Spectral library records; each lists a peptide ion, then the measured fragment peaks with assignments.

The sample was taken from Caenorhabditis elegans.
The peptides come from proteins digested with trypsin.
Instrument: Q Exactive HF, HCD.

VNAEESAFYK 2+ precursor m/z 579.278
84.045 21 E-18 immonium
84.081 27 K-17 immonium
86.097 98
88.039 13
91.058 47
97.980 20
101.071 23
110.072 20
129.102 78 y1-18
130.086 19 y1-17
136.076 59 Y immonium
147.113 69 y1
157.134 19
158.093 27
159.077 27 internal SA
167.056 54
169.097 20
175.119 25
186.124 23 a2
197.093 23 b2-17
214.119 100 b2
229.071 24
239.095 22
263.067 15
310.176 26 y2
336.417 14
355.072 23
357.068 53
369.175 20
457.244 20 y3
615.313 25 y5
744.359 63 y6
873.394 24 y7
944.439 55 y8
Confidence: secure, 99%